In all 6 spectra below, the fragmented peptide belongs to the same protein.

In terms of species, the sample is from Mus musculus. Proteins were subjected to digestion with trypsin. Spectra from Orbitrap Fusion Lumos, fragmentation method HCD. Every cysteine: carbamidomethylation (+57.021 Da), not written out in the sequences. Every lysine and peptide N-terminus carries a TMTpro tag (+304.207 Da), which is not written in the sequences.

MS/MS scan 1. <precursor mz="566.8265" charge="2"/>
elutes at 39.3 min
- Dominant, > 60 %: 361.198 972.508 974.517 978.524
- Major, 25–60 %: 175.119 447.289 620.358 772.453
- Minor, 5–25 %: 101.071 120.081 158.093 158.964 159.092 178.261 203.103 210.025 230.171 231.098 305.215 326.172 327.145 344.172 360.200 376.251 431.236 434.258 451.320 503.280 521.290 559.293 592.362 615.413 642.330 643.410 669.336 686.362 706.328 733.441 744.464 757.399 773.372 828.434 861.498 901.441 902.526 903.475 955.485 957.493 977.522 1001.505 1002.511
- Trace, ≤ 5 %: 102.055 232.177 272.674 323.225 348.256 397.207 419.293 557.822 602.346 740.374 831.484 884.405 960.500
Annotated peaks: imm(E) at 102.055; y1-NH3 at 158.093; imm(W) at 159.092; y1 at 175.119; tag ion at 305.215; PVE internal at 326.172; y2-NH3 at 344.172; a1 at 348.256; y2 at 361.198; b1 at 376.251; APVE internal at 397.207; a2 at 419.293; b2 at 447.289; precursor-H2O++ at 557.822; a4 at 615.413; b4 at 643.410; y5-NH3 at 669.336; y5 at 686.362; y6-NH3 at 740.374; y6 at 757.399; b5 at 772.453
Proposed sequence: AAPVEWR
Reliability: 0.98

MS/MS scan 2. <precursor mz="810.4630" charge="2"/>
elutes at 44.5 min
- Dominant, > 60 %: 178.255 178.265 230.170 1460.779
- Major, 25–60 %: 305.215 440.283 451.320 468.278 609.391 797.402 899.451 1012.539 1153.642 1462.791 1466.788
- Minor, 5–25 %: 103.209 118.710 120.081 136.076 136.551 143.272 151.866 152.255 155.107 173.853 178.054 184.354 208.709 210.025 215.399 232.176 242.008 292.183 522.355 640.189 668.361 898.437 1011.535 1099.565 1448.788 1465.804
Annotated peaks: imm(Y) at 136.076; tag ion at 305.215; a1 at 440.283; y1 at 451.320; b1 at 468.278; y2 at 522.355; y3 at 609.391; b3 at 668.361; b4 at 797.402; b6 at 1011.535
Proposed sequence: YAEETLSAK
Reliability: 0.99

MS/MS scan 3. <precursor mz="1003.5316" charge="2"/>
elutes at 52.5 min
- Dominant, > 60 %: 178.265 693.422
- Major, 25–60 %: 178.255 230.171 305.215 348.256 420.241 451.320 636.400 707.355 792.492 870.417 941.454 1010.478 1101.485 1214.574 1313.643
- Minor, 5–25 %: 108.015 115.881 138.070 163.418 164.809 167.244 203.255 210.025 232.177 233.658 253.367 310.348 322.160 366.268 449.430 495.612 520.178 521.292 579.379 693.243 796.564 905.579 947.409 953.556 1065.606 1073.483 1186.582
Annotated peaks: tag ion at 305.215; b1 at 420.241; y1 at 451.320; b2 at 521.292; y2 at 579.379; y3 at 636.400; y4 at 693.422; b4 at 707.355; y5 at 792.492; b5 at 870.417; y6 at 905.579; b6 at 941.454; y7 at 1065.606; b7 at 1101.485; a8 at 1186.582; b8 at 1214.574; b9 at 1313.643
Proposed sequence: DTGEYACLVGGQK
Reliability: 0.99

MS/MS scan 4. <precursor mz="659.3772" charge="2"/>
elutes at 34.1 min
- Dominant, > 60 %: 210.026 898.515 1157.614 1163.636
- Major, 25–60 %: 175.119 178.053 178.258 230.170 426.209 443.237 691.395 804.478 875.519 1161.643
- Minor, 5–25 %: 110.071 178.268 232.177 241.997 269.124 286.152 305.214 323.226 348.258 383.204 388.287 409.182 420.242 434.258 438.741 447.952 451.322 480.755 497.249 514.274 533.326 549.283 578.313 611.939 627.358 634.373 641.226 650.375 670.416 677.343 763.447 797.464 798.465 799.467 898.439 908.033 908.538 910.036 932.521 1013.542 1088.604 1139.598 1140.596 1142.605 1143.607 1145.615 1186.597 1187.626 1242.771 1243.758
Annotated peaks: y1 at 175.119; PGN internal at 269.124; tag ion at 305.214; b1 at 420.242; y4-NH3 at 426.209; y4 at 443.237; y5-NH3 at 497.249; y5 at 514.274; b3 at 578.313; y6 at 627.358; precursor-H2O++ at 650.375; b4 at 691.395; b5 at 804.478; b6 at 875.519; y9 at 898.515
Proposed sequence: DGTLLAPGNR
Reliability: 0.99

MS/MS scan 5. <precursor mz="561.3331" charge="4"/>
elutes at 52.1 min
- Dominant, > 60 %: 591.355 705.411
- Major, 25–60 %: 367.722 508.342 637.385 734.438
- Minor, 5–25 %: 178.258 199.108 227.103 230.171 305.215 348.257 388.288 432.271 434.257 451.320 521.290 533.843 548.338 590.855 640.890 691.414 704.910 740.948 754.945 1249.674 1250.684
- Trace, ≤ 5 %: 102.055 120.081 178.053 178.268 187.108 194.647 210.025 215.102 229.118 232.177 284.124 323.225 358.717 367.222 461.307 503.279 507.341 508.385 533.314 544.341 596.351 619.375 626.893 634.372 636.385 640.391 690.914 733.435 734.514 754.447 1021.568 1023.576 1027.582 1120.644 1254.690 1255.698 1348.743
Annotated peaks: imm(E) at 102.055; DV-CO internal at 187.108; PE-CO internal at 199.108; DV internal at 215.102; PE internal at 227.103; VE internal at 229.118; PEG internal at 284.124; tag ion at 305.215; y4-H2O++ at 358.717; y4++ at 367.722; b1 at 434.257; y1 at 451.320; b2-H2O at 503.279; y2 at 508.342; b2 at 521.290; b4++ at 533.843; KD internal at 548.338; b5++ at 591.355; y3-H2O at 619.375; b3 at 634.372; y3 at 637.385; b6++ at 640.890; b7++ at 705.411; y4 at 734.438; b8++ at 754.945
Proposed sequence: ESLKDVEVPEGK
Reliability: 0.99

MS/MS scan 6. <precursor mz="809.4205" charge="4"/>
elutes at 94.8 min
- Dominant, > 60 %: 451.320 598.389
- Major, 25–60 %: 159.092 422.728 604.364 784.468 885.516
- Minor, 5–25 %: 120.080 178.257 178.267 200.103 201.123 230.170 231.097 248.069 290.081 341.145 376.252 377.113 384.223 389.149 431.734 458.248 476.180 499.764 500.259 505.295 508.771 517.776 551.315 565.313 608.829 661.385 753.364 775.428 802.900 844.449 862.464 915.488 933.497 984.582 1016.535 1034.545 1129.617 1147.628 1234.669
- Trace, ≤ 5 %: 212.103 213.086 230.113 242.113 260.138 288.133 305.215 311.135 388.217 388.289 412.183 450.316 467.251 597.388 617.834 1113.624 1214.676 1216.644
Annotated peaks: imm(F) at 120.080; imm(W) at 159.092; AQ internal at 200.103; LS internal at 201.123; QT-H2O internal at 212.103; TE-H2O internal at 213.086; QT internal at 230.113; TE internal at 231.097; SC internal at 248.069; TW-CO internal at 260.138; TW internal at 288.133; CE internal at 290.081; tag ion at 305.215; b1 at 376.252; SCE internal at 377.113; y3-NH3++ at 384.223; CEV internal at 389.149; y1 at 451.320; SCEV internal at 476.180; b2 at 505.295; y2 at 598.389; b3 at 604.364; b4 at 661.385; b5 at 775.428; y3 at 784.468; b6-H2O at 844.449; b6 at 862.464; y4 at 885.516; b7-H2O at 915.488; b7 at 933.497; y5 at 984.582; b8-H2O at 1016.535; b8 at 1034.545; y6 at 1113.624; b9-H2O at 1129.617; b9 at 1147.628; y7 at 1214.676; b10-H2O at 1216.644; b10 at 1234.669
Proposed sequence: AEVGNSATLSCEVAQAQTEVTWFK
Reliability: 0.99

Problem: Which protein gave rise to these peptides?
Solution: Obscurin (Obscn, A2AAJ9).